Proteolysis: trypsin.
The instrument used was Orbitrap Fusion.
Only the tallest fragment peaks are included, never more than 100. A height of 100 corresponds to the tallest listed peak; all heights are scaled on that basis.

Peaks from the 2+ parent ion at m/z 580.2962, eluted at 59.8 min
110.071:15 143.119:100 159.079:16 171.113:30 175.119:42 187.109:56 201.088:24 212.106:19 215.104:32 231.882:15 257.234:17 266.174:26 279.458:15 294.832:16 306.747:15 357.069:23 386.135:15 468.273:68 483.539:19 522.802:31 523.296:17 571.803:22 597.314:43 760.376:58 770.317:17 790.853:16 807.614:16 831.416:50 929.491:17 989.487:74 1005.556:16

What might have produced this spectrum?
GIGTAYEGHVR
Assignment confidence: very high

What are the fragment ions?
110.07 is imm. H, 143.12 is a2, 159.08 is int GT, 171.11 is b2, 175.12 is y1, 468.27 is y4, 597.31 is y5, 760.38 is y6, 831.42 is y7, 989.49 is y9

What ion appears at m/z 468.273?
m/z: 468.273 | Ion: y4 | Description: the last 4 residues (GHVR), charge 1+

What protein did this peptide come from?
Serine/threonine-protein kinase MRCK alpha (CDC42BPA, Q5VT25), residues 1080 to 1090.

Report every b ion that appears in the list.
b2.

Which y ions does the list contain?
y1, y4, y5, y6, y7 and y9.